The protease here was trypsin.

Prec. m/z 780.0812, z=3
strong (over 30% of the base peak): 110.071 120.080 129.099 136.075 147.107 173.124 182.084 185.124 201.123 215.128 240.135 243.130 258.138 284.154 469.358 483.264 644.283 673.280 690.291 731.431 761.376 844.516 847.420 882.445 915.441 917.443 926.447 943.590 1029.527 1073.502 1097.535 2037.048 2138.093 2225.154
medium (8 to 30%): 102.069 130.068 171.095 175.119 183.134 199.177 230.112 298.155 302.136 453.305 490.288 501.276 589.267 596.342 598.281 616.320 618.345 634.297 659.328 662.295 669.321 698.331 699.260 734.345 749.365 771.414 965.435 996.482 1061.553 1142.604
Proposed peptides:
1. ISTGQNDAHELTQVILQTLEK (90%)
Modified residues: none
Elemental formula: C100H168N28O36
Precursor error: +1.8 ppm
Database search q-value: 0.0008
Fragment matches: 110.071 H immonium | 130.068 y2-NH3++ | 201.123 b2 | 490.288 y4 | 618.345 y5 | 634.297 b12++ | 698.331 b13++ | 731.431 y6 | 844.516 y7 | 943.590 y8 | 2037.048 y18 | 2138.093 y19 | 2225.154 y20